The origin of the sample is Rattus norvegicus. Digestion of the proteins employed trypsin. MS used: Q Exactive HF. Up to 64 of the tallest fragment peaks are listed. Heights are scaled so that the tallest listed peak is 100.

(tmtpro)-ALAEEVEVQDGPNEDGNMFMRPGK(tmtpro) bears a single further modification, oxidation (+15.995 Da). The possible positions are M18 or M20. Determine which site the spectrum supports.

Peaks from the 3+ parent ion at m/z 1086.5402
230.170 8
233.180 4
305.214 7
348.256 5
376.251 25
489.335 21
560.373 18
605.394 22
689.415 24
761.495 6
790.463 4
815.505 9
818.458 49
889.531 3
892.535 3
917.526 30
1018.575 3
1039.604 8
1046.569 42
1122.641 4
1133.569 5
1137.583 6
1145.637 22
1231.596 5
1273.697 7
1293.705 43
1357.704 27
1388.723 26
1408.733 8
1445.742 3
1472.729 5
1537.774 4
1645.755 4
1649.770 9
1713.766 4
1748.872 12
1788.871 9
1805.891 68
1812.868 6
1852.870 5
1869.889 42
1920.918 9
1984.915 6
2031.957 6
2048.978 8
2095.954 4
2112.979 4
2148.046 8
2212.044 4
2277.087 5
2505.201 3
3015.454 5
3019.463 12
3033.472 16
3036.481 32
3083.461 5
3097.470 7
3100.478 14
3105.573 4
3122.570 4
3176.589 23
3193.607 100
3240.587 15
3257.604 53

Localization to M18 is in line with y5 at 892.535 and y6 at 1039.604; localization to M20 is not. The peptide is (tmtpro)-ALAEEVEVQDGPNEDGNM(ox)FMRPGK(tmtpro), with the modification on M18.

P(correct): 99%
Interpreted peaks: 1805.891 y14-CH4SO | 3257.604 parent | 818.458 b5 | 1293.705 y9-CH4SO | 1046.569 b7 | 1869.889 y14 | 917.526 b6 | 1357.704 y9 | 1388.723 b10 | 376.251 b1 | 689.415 b4 | 605.394 y3 | 1145.637 b8 | 489.335 b2 | 560.373 b3 | 1748.872 y13-CH4SO | 1920.918 y15-CH4SO | 2048.978 y16-CH4SO | 1408.733 y10-CH4SO | 1039.604 y6 | 2148.046 y17-CH4SO | 1273.697 b9 | 305.214 tag ion | 1812.868 y13 | 761.495 y4 | 1984.915 y15 | 1852.870 y14-NH3 | 1472.729 y10 | 2277.087 y18-CH4SO | 348.256 a1 | 790.463 a5 | 2112.979 y16 | 1537.774 y11-CH4SO | 2212.044 y17 | 2095.954 y16-NH3 | 1122.641 y7-CH4SO | 889.531 a6 | 892.535 y5 | 1445.742 b11 | 2505.201 y20-CH4SO | 1018.575 a7